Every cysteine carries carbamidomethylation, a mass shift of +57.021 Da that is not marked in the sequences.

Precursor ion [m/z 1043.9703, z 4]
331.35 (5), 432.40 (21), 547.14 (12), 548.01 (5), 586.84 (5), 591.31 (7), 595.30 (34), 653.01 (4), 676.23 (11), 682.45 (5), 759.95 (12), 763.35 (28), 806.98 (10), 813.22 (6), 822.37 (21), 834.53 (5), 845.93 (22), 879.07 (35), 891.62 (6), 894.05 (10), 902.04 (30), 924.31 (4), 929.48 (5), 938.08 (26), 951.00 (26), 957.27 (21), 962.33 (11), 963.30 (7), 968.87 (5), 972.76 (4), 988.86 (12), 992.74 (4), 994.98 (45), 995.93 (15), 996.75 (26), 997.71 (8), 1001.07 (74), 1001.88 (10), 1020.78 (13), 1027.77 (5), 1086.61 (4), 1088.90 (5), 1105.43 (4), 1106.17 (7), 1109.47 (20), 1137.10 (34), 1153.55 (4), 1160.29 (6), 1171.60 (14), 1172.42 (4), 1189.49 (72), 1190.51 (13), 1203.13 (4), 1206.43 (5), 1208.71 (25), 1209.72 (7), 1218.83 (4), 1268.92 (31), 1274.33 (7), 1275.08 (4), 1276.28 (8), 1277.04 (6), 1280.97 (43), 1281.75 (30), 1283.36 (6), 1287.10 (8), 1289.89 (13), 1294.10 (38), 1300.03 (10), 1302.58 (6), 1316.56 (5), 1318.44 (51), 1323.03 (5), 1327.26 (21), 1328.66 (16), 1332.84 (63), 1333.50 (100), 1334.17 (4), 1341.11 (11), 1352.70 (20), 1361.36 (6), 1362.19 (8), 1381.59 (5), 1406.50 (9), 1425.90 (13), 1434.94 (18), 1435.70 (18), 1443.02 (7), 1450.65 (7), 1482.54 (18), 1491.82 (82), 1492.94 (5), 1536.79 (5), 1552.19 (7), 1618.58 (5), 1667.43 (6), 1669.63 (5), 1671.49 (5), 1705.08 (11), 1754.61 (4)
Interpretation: VAPPPPALT(+79.97)PDSQTVDSSCKT(+79.97)PEVSFLPEEASEDTGVR at M+2 (prob. 50%); VAPPPPALT(+79.97)PDSQTVDSS(+79.97)CKTPEVSFLPEEASEDTGVR at M+2 (prob. 15%); VAPPPPALT(+79.97)PDSQTVDS(+79.97)SCKTPEVSFLPEEASEDTGVR at M+2 (prob. 10%); VAPPPPALT(+79.97)PDSQTVDSSCKTPEVS(+79.97)FLPEEASEDTGVR at M+2 (prob. 5%)
These differ only in where the modification sits.
Ion assignments under the best match: 331.35: y3, 432.40: y4, 547.14: y5, 548.01: y5 iso1, 595.30: y11^2, 676.23: y6, 763.35: y7, 806.98: y21^3, 834.53: y8, 924.31: b9, 1001.07: b19^2, 1171.60: y11-18, 1172.42: y11-18 iso1, 1189.49: y11, 1190.51: y11 iso1, 1268.92: b23^2 or b24-98^2, 1302.58: y12, 1318.44: b24^2, 1352.70: b25-18^2, 1425.90: y26-98^2, 1434.94: b26^2, 1443.02: b27-98^2, 1491.82: b27^2, 1536.79: y14, 1705.08: b31^2

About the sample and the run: Organism of origin: Mus musculus. Sample details: run type: fraction series; material: testis; extract: phosphopeptides, SCX-IMAC enrichment; fraction: 3. Proteins were proteolysed with trypsin. Spectra were acquired by CID fragmentation; the instrument was LTQ Orbitrap. Fragments were measured at unit resolution, so match them within 0.5 m/z.